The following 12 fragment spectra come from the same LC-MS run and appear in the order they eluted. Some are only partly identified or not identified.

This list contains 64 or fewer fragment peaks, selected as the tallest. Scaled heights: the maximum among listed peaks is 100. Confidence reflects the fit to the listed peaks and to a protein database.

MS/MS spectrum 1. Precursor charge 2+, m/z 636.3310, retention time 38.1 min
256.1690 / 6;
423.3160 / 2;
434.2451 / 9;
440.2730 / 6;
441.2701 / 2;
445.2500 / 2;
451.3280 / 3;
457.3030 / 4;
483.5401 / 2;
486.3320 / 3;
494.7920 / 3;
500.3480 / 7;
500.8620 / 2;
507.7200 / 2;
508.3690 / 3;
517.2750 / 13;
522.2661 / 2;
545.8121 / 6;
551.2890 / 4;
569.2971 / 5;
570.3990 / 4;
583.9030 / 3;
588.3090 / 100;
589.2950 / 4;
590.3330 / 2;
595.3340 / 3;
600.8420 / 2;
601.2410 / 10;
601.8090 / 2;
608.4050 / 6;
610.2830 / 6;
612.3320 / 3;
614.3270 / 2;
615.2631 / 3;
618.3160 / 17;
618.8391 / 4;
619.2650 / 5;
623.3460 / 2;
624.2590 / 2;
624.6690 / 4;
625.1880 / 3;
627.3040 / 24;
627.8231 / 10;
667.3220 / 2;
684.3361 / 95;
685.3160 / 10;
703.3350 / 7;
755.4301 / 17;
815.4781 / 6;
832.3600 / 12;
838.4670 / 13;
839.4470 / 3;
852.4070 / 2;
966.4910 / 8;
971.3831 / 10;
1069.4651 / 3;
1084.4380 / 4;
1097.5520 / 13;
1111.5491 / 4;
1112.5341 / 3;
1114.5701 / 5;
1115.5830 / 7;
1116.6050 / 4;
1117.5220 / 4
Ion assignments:
y(6) 684.3361
b(1) +[TMTpro]-E 434.2451
b(3) +GP 588.3090
b(6) +PGP 839.4470
b(8) +EE 1097.5520
y(6)-NH3 667.3220
precursor-H2O²⁺ 627.3040
precursor-NH3²⁺ 627.8231
Plausible peptides:
  [TMTpro]-EGPPGPEER [0.85]
  none of these [0.15]
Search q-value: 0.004
Neutral mass: 1270.647 Da

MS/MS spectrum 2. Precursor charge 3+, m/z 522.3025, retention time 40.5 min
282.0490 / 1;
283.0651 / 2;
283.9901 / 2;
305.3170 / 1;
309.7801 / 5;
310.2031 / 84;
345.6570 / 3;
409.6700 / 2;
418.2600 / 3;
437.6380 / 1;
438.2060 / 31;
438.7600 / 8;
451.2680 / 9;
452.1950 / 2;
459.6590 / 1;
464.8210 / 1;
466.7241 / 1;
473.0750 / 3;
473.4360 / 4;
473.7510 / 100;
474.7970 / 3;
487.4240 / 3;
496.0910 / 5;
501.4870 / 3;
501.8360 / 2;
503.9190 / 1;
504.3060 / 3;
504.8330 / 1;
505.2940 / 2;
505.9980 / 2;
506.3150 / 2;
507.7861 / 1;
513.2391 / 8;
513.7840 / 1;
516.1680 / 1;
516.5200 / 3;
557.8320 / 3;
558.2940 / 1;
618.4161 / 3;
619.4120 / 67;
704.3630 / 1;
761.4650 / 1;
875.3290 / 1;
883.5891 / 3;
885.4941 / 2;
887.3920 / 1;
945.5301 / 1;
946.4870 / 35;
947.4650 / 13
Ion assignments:
y(3) +PAK[TMTpro] 619.4120
y(3)²⁺ 310.2031
b(2) +[TMTpro]-EA 505.2940
b(4) +QA 704.3630
b(8) 946.4870
y(10)-NH3²⁺ 557.8320
Plausible peptides:
  [TMTpro]-EAQAGGGAPAK[TMTpro] [0.75]
  none of these [0.25]
Neutral mass: 1563.886 Da

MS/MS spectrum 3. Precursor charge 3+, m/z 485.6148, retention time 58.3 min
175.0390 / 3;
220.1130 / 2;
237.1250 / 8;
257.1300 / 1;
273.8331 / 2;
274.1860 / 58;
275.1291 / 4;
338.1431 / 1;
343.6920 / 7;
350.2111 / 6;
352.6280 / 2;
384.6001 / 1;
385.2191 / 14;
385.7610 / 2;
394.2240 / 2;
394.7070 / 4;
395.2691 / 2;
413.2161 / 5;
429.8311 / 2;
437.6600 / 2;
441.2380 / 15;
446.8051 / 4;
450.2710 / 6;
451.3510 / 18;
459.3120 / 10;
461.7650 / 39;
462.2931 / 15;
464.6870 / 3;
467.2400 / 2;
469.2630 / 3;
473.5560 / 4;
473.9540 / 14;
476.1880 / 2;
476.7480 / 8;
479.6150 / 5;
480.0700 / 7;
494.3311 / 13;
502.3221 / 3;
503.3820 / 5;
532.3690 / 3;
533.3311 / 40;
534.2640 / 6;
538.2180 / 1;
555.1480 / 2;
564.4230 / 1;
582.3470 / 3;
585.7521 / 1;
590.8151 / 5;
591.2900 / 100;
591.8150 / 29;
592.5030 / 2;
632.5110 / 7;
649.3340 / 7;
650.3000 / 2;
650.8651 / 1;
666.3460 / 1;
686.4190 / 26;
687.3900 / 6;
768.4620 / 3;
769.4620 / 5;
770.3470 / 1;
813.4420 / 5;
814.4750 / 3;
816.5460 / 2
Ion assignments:
y(2) +VR 274.1860
y(6)²⁺ 343.6920
y(8)²⁺ +VH 461.7650
b(2) +[TMTpro]-LD 533.3311
b(4) +VH 769.4620
b(4)²⁺ 385.2191
y(4)-NH3²⁺ 237.1250
precursor-H2O³⁺ 479.6150
Plausible peptides:
  [TMTpro]-LDVHPVTDVR [0.85]
  none of these [0.15]
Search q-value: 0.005
Neutral mass: 1453.823 Da

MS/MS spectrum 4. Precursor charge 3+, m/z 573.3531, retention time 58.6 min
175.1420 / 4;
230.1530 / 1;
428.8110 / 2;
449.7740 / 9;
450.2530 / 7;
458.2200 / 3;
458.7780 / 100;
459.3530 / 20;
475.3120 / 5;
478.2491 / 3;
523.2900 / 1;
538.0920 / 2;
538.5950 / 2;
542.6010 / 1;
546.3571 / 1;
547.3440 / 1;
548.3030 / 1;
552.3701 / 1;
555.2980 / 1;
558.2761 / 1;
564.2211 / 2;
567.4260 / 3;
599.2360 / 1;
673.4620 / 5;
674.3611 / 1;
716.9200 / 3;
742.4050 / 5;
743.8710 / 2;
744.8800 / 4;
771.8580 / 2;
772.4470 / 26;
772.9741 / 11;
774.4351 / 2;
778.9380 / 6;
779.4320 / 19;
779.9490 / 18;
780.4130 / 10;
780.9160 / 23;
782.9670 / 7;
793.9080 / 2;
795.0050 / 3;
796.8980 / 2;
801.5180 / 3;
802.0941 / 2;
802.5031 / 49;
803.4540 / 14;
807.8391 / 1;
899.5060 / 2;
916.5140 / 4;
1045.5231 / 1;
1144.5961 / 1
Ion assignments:
y(5) 916.5140
y(5)²⁺ 458.7780
y(6)²⁺ +E 523.2900
b(2) +[TMTpro]-GL 475.3120
b(4) +VV 673.4620
b(5) +E 802.5031
b(9)²⁺ 772.4470
y(4)-H2O 801.5180
y(5)-NH3 899.5060
y(5)-H2O²⁺ 449.7740
y(5)-NH3²⁺ 450.2530
Plausible peptides:
  [TMTpro]-GLVVEPPK[TMTpro]DR [0.90]
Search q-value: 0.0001
Neutral mass: 1717.037 Da

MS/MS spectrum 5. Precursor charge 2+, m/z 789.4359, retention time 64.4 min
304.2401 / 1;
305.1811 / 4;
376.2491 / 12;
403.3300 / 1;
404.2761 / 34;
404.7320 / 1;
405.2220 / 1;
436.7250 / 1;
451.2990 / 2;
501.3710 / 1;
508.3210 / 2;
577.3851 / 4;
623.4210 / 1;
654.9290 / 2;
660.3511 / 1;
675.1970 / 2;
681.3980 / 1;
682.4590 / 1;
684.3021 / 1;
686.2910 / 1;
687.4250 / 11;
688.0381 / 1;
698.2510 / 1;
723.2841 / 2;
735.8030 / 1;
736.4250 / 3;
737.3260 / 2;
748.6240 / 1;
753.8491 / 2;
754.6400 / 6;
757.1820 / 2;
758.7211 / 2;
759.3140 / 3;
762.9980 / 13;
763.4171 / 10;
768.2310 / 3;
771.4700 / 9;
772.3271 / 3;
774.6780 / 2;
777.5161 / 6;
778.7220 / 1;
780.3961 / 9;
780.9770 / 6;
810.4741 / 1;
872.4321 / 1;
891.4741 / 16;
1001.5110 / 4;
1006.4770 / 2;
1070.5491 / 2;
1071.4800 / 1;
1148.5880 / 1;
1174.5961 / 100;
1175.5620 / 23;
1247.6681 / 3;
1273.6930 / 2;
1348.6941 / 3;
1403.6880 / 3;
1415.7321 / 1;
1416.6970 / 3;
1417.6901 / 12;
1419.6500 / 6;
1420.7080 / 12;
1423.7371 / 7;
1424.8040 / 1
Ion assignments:
y(8) 891.4741
y(9) +D 1006.4770
y(11) +PA 1174.5961
b(1) +[TMTpro]-V 404.2761
b(4) +PAD 687.4250
b(7) +NAE 1001.5110
b(8) +F 1148.5880
b(9) +V 1247.6681
Plausible peptides:
  [TMTpro]-VPADNAEFVGVR [0.99]
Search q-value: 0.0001
Neutral mass: 1576.857 Da

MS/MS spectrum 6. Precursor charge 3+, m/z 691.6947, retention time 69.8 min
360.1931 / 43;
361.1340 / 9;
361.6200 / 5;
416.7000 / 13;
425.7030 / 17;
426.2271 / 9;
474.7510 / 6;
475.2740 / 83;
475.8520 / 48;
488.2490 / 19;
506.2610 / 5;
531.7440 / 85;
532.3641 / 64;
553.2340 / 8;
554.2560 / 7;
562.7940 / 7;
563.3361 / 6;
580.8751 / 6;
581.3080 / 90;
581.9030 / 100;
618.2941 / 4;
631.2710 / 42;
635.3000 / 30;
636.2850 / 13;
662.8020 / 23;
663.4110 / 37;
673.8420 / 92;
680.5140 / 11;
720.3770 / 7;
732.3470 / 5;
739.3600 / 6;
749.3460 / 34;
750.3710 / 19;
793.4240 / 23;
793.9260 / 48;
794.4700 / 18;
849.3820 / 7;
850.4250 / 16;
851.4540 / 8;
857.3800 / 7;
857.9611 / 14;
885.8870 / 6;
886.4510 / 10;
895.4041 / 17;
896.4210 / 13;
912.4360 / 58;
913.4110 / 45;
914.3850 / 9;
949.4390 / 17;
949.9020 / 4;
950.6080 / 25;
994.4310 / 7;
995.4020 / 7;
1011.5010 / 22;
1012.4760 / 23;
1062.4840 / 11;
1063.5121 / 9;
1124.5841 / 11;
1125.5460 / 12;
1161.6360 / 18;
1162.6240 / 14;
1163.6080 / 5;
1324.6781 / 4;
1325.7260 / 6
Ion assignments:
y(3) +GQR 360.1931
y(4) +Q 488.2490
y(6) +NF 749.3460
y(7) +Y 912.4360
y(8) +V 1011.5010
y(8)²⁺ 506.2610
y(9) +L 1124.5841
y(9)²⁺ 562.7940
b(6) 850.4250
b(9) +VLV 1161.6360
b(10) +Y 1324.6781
y(5)-NH3 618.2941
y(6)-NH3 732.3470
y(7)-NH3 895.4041
y(7)-NH3 isotope 896.4210
b(9) isotope 1162.6240
b(9) 2nd isotope 1163.6080
Plausible peptides:
  [TMTpro]-GSDASQVLVYNFQGQR [0.90]
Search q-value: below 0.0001
Neutral mass: 2072.062 Da

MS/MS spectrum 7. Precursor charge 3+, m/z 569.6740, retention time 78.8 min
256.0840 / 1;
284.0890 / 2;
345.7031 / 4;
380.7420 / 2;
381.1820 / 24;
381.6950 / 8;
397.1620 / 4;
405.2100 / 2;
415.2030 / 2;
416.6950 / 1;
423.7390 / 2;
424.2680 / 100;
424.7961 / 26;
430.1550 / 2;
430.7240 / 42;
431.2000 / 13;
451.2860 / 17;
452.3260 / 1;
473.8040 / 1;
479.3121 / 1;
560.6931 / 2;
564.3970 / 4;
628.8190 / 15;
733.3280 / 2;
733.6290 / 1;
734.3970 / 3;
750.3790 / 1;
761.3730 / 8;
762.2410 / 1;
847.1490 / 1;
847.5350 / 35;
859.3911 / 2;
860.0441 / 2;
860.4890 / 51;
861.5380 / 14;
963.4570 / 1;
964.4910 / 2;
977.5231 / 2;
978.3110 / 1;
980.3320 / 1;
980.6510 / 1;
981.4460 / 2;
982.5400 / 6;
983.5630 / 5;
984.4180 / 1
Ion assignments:
y(2) +LK[TMTpro] 564.3970
y(4) +PW 847.5350
y(4)²⁺ 424.2680
y(5)²⁺ +V 473.8040
b(6) 860.4890
Plausible peptides:
  [TMTpro]-GEAQAVPWLK[TMTpro] [0.90]
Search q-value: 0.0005
Neutral mass: 1706.000 Da

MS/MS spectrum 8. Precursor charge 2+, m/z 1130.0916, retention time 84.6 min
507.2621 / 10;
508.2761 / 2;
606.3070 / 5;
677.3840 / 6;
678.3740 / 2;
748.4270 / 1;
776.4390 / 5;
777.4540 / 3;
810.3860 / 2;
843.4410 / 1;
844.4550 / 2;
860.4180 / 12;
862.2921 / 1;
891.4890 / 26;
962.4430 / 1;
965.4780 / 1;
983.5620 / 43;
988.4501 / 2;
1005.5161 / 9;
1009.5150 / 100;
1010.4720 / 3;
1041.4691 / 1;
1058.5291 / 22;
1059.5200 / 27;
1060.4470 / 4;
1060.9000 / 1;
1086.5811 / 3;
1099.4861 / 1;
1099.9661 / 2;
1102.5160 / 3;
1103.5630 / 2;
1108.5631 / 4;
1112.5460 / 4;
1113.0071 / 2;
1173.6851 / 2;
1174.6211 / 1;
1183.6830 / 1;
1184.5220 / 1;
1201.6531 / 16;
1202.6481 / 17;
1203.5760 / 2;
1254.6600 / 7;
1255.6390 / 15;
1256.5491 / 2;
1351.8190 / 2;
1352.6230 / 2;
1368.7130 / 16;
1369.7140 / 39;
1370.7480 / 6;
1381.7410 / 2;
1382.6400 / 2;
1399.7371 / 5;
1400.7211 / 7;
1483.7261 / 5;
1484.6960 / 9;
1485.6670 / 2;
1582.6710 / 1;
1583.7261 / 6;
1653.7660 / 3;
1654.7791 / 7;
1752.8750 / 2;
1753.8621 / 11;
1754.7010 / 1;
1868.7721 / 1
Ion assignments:
y(7) 860.4180
y(9) +PT 1058.5291
y(11) +PV 1254.6600
y(12) +N 1368.7130
y(13) +D 1483.7261
y(16) +VAV 1752.8750
b(2) +[TMTpro]-SD 507.2621
b(4) +VA 677.3840
b(5) +V 776.4390
b(6) +D 891.4890
b(7) +N 1005.5161
b(9) +PV 1201.6531
b(11) +PT 1399.7371
y(7)-NH3 843.4410
b(11)-H2O 1381.7410
b(5) isotope 777.4540
y(9) isotope 1059.5200
b(9) isotope 1202.6481
b(11) isotope 1400.7211
Plausible peptides:
  [TMTpro]-SDVAVDNPVPTPPFWGTR [0.90]
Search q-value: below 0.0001
Neutral mass: 2258.169 Da

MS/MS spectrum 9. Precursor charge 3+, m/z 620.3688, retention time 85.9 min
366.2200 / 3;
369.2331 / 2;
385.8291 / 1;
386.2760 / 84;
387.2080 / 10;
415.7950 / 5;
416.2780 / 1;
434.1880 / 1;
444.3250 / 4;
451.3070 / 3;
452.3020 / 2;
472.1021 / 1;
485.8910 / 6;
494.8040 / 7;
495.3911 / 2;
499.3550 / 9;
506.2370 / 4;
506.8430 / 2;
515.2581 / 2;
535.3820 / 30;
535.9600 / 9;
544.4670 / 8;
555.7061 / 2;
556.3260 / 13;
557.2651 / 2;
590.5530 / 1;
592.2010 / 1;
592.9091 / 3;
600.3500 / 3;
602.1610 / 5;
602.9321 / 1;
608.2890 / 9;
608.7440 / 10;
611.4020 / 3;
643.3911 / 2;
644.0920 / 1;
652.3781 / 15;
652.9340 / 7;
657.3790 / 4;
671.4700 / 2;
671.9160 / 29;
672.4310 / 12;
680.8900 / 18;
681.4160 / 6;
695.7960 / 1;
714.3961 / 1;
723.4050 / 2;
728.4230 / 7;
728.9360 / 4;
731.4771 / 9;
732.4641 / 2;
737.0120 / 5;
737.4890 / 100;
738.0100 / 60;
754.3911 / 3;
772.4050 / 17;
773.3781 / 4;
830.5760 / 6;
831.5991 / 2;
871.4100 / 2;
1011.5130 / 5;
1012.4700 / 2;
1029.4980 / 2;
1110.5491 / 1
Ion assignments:
y(5) 556.3260
y(6) +T 657.3790
y(7) +D 772.4050
y(10)²⁺ +GTV 515.2581
b(4) 731.4771
b(5) +V 830.5760
y(7)-H2O 754.3911
y(10)-H2O 1011.5130
Plausible peptides:
  [TMTpro]-LTVIVGTVDTGIPNR [0.90]
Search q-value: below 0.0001
Neutral mass: 1858.085 Da

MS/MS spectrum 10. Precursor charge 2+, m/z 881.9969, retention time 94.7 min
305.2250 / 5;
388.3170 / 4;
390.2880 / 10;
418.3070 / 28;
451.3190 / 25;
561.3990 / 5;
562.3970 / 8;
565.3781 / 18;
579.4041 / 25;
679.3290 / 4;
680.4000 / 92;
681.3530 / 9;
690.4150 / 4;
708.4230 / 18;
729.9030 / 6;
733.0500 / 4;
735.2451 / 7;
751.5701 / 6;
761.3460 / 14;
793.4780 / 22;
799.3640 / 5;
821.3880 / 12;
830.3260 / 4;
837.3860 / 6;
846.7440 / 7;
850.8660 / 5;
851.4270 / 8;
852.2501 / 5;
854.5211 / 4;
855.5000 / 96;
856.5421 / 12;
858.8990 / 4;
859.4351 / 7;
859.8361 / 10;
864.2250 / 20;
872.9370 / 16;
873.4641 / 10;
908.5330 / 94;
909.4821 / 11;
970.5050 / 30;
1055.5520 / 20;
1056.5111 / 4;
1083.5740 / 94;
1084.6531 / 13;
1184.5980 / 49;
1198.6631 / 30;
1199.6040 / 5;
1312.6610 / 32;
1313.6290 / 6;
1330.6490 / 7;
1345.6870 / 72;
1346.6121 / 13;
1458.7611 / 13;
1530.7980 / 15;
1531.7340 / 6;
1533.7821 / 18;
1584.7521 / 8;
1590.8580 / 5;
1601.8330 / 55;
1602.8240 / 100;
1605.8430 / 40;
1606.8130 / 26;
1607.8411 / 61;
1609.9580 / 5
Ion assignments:
y(1) +K[TMTpro] 451.3190
y(3) +EQ 708.4230
y(4) +F 855.5000
y(5) +D 970.5050
y(6) +L 1083.5740
y(7) +D 1198.6631
y(8) +F 1345.6870
b(1) +[TMTpro]-L 418.3070
b(2) +F 565.3781
b(3) +D 680.4000
b(4) +L 793.4780
b(5) +D 908.5330
b(6) +F 1055.5520
b(7) +E 1184.5980
b(8) +Q 1312.6610
y(3)-H2O 690.4150
a(1) 390.2880
precursor-NH3²⁺ 873.4641
Plausible peptides:
  [TMTpro]-LFDLDFEQK[TMTpro] [0.99]
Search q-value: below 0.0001
Neutral mass: 1761.979 Da

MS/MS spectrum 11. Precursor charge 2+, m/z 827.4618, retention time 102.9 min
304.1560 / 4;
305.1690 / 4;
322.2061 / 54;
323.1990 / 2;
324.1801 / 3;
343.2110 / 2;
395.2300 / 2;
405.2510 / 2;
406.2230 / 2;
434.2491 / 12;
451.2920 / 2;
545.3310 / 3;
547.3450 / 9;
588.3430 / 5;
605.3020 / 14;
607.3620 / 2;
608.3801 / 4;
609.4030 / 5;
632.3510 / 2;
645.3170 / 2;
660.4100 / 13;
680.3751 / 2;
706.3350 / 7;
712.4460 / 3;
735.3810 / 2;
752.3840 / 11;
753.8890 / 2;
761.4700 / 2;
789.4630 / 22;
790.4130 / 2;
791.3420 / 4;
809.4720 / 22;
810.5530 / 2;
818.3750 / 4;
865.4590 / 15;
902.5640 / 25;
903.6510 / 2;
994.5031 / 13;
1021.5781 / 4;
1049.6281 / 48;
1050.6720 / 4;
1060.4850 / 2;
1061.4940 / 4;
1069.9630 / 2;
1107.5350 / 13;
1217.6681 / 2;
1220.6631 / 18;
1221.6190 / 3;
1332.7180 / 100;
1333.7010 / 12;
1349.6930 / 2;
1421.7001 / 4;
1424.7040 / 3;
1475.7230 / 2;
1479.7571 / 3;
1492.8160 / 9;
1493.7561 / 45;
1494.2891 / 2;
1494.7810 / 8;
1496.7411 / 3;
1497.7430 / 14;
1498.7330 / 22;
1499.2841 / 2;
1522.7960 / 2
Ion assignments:
y(5) 605.3020
y(6) +F 752.3840
y(7) +L 865.4590
y(8) +E 994.5031
y(10) +LL 1220.6631
b(1) +[TMTpro]-E 434.2491
b(2) +L 547.3450
b(3) +L 660.4100
b(4) +E 789.4630
b(5) +L 902.5640
b(6) +F 1049.6281
b(8) +PA 1217.6681
b(9) +D 1332.7180
b(10) +F 1479.7571
y(2)-NH3 305.1690
a(4) 761.4700
b(9) isotope 1333.7010
Plausible peptides:
  [TMTpro]-ELLELFPADFR [0.99]
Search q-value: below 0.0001
Neutral mass: 1652.909 Da

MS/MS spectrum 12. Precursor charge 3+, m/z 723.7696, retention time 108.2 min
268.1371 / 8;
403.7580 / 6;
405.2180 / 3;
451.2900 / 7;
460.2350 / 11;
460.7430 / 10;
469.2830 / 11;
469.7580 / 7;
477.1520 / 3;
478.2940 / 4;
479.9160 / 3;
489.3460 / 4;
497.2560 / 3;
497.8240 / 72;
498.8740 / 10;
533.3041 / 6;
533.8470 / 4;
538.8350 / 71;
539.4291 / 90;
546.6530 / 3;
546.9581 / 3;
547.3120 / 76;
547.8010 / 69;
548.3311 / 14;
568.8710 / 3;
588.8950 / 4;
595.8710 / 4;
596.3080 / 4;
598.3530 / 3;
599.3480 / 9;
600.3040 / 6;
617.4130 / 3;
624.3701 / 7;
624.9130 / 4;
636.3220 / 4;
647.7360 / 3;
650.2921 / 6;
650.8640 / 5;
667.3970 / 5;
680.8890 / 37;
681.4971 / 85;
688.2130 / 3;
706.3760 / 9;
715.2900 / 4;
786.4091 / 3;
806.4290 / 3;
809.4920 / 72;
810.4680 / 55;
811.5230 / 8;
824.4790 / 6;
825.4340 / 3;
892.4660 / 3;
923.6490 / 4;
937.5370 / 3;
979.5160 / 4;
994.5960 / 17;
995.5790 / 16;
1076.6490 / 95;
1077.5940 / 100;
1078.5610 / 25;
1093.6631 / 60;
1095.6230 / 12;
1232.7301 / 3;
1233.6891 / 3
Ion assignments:
y(5) 599.3480
y(7) +PL 809.4920
y(10) +PGL 1076.6490
y(10)²⁺ 538.8350
y(12) +GV 1232.7301
b(2) +[TMTpro]-LA 489.3460
b(5) +FST 824.4790
b(6) +L 937.5370
b(7) +G 994.5960
b(8) +V 1093.6631
Plausible peptides:
  [TMTpro]-LAFSTLGVPGLPLPDVLR [0.90]
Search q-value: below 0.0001
Neutral mass: 2168.287 Da

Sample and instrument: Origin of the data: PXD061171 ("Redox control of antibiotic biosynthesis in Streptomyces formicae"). organism=Streptomyces formicae. The proteins underwent trypsin digestion. Spectra from Orbitrap Eclipse, fragmentation method CID.